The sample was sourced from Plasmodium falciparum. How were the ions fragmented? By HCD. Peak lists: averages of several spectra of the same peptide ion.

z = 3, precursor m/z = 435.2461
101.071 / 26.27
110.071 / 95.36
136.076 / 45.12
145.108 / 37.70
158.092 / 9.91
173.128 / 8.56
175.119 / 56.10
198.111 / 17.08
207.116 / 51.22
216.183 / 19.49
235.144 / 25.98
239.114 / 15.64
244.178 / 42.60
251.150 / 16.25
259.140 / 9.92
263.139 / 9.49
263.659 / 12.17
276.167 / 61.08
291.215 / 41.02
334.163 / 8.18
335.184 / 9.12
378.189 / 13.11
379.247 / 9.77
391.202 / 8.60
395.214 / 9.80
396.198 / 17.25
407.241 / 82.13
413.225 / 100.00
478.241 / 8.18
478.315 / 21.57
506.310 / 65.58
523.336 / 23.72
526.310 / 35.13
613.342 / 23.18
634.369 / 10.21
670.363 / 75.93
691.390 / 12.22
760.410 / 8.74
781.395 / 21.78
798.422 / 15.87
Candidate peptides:
- (itraq4)-VYVQGSLHTR (confidence 99%)
Modifications: an iTRAQ 4-plex tag on the N-terminus
Calculated monoisotopic mass: 1302.7166 Da
Share of listed intensity explained: 91%
Residues whose order the peaks leave open: none
Labelled peaks:
101.071  immonium Q
110.071  immonium H
136.076  immonium Y
145.108  intact tag
158.092  y(1)-NH3+
175.119  y(1)+
198.111  y(3)-H2O++
207.116  y(3)++
216.183  a(1)+
235.144  int(YV-CO)
239.114  int(HT)
244.178  b(1)+
251.150  int(LH)
259.140  y(2)-NH3+
263.139  int(YV)
263.659  y(4)++
276.167  y(2)+
379.247  a(2)+
391.202  y(7)-NH3++
395.214  y(3)-H2O+
396.198  y(3)-NH3+
407.241  b(2)+
413.225  y(3)+
478.315  a(3)+
506.310  b(3)+
526.310  y(4)+
613.342  y(5)+
634.369  b(4)+
670.363  y(6)+
691.390  b(5)+
760.410  b(6)-H2O+
781.395  y(7)-NH3+
798.422  y(7)+